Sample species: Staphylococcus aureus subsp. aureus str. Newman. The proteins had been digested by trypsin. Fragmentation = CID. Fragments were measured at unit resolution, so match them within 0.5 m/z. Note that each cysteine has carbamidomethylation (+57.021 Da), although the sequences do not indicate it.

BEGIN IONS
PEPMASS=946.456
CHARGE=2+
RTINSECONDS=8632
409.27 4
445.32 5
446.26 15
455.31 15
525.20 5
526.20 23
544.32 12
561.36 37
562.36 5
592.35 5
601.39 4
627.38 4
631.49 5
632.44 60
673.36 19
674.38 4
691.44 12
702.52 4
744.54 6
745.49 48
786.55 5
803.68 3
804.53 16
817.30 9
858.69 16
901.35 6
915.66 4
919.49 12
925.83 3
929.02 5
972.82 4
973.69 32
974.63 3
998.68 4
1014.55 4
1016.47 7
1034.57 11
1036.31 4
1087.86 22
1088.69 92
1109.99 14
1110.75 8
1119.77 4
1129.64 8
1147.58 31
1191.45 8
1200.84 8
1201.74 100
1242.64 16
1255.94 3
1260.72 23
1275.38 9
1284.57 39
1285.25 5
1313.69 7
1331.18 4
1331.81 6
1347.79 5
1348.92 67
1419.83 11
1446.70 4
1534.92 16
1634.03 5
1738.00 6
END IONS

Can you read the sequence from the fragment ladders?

The precursor appears at m/z 946.456 with charge 2+; its neutral mass is 1890.897 Da.

Start at 19.018 (water plus a proton) and follow the y series from the C-terminus:
y? 446.26: +427.24 = a gap, left open
y? 561.36: +115.10 = D
y? 632.44: +71.08 = A
y? 745.49: +113.05 = L/I
y? 858.69: +113.20 = L/I
y? 973.69: +115.00 = D
y? 1088.69: +115.00 = D
y? 1201.74: +113.05 = L/I
y? 1348.92: +147.18 = F
y? 1419.83: +70.91 = A
y? 1534.92: +115.09 = D
y? 1634.03: +99.11 = V
Step from the final y ion to the whole peptide (MH+): 257.87 = maybe E + E

b fragments, read from the N-terminus, starting with one proton (1.007):
b? 544.32: +543.31 = a gap, left open
b? 691.44: +147.12 = F
b? 804.53: +113.09 = L/I
b? 919.49: +114.96 = D
b? 1034.57: +115.08 = D
b? 1147.58: +113.01 = L/I
b? 1260.72: +113.14 = L/I
b? 1446.70: +185.98 = a mass that would fit W, or A + D, or E + G, or S + V
b? 1738.00: +291.30 = a mass that would fit C(+57.02) + M, or K/Q + Y
Mass difference, last b ion to MH+ minus H2O: 135.89 = a gap, left open

These singly charged ions give only part of the sequence: (257.87 Da)VDAFLDDLLAD(291.30 Da)(135.89 Da). Leu and Ile weigh the same, so both are written L.

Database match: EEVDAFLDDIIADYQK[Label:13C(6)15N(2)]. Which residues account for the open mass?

EE accounts for the 257.87 gap (calc. 258.085).
YQ accounts for the 291.30 gap (calc. 291.122).
K[Label:13C(6)15N(2)] accounts for the 135.89 gap (calc. 136.109).
The peptide's calculated mass is 1890.898 Da.

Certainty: 0.99
Peak annotations: {"y10+": 1201.74, "y9+": 1088.69, "y11+": 1348.92, "y5+": 632.44, "y6+": 745.49, "y4+": 561.36, "y8+": 973.69, "b10+": 1147.58, "b5-H2O+": 526.20, "b11+": 1260.72, "b6-H2O+": 673.36, "b11-H2O+": 1242.64, "y13+": 1534.92, "y7+": 858.69, "b7+": 804.53, "y3+": 446.26, "b4-H2O+": 455.31, "b8+": 919.49, "b6+": 691.44, "b5+": 544.32, "b9+": 1034.57, "y12+": 1419.83, "b10-H2O+": 1129.64, "b9-H2O+": 1016.47, "b12-H2O+": 1313.69, "b15+": 1738.00, "a4+": 445.32, "y14+": 1634.03, "y4+ M+1": 562.36, "b7-H2O+": 786.55, "b13+": 1446.70, "y10++": 601.39, "y8+ M+1": 974.63}